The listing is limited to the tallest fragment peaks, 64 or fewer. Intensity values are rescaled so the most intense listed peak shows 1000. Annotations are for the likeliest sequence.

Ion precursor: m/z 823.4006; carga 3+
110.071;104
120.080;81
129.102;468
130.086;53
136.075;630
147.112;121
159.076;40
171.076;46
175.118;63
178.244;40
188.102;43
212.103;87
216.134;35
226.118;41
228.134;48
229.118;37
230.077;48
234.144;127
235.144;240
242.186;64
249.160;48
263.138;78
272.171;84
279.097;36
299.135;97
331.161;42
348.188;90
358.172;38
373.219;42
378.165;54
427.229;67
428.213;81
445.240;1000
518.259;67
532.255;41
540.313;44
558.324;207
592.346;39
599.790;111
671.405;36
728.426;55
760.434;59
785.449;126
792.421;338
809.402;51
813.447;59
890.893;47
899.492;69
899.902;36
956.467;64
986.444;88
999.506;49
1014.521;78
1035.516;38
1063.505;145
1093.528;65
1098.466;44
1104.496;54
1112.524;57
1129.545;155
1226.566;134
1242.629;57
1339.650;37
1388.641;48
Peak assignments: [(147.112, "y1 +K"), (234.144, "y2 +S"), (348.188, "y3 +N"), (445.240, "y4 +P"), (558.324, "y5 +L"), (671.405, "y6 +I"), (728.426, "y7 +G"), (785.449, "y8 +G"), (899.492, "y9 +N"), (1014.521, "y10 +D"), (1129.545, "y11 +D"), (1242.629, "y12 +L"), (242.186, "b2 +IK"), (1063.505, "b9"), (532.255, "b9²⁺"), (1226.566, "b10 +Y"), (1339.650, "b11 +L"), (129.102, "y1-H2O"), (130.086, "y1-NH3"), (216.134, "y2-H2O"), (331.161, "y3-NH3"), (427.229, "y4-H2O"), (428.213, "y4-NH3"), (540.313, "y5-H2O"), (1112.524, "y11-NH3"), (212.103, "internal PN"), (228.134, "internal GGI"), (229.118, "internal LD"), (230.077, "internal ND"), (279.097, "internal DY"), (299.135, "internal PNS"), (358.172, "internal KND"), (136.075, "Y immonium")]
Peptide candidates:
1. IKNDKGEDYYLDDNGGILPNSK (high, 99%)
Mods: none; Bonds covered: 14 of 21; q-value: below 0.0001; Measured neutral mass: 2467.180 Da; Order not shown by the fragments: I1-K2, N3-Y9

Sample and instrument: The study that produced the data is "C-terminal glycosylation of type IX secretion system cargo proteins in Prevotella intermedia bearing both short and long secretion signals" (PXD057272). This sample is of Prevotella intermedia ATCC 25611 = DSM 20706 origin. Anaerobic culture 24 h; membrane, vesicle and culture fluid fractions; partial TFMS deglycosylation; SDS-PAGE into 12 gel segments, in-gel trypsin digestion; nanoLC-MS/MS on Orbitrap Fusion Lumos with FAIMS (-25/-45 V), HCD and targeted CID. Enzyme: trypsin. Instrument | Orbitrap Fusion Lumos.